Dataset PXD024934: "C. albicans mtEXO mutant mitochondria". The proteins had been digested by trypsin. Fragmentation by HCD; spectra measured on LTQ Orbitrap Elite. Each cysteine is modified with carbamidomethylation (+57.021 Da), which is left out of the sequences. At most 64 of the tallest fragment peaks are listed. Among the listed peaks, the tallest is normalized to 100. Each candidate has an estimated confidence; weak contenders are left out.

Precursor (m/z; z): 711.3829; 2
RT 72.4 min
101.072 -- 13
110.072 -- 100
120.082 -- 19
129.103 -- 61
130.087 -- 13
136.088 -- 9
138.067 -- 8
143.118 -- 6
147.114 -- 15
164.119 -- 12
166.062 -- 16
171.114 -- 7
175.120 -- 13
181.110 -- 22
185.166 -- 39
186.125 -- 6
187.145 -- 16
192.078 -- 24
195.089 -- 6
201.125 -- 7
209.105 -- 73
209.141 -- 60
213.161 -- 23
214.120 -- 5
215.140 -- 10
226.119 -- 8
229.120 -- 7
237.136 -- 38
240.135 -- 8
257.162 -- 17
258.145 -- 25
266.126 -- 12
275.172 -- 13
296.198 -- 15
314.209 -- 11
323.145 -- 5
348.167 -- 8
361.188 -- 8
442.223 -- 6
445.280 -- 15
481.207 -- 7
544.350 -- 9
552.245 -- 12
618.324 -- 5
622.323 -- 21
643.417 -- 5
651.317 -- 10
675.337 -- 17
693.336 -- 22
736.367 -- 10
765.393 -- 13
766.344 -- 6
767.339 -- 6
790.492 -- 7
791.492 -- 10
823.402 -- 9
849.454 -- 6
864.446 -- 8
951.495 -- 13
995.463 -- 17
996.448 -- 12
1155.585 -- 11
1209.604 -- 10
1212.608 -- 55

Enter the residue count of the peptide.
It has 12 residues.

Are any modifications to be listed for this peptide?
Negative.

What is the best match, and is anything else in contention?
1) IVTIMQNPTNYK, 0.99

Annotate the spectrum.
- 101.072: immonium Q
- 129.103: y1-H2O
- 130.087: y1-NH3
- 147.114: y1
- 185.166: a2
- 213.161: b2
- 296.198: b3-H2O
- 314.209: b3
- 622.323: y5
- 736.367: y6
- 995.463: y8
- 1209.604: y10

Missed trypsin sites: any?
Zero missed sites.

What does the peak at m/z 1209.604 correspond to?
m/z 1209.604: y10, the last 10 residues (TIMQNPTNYK), charge 1+.

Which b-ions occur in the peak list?
b2 and b3.

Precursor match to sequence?
The calculated m/z comes out at 711.3765, for an error of +9.0 ppm.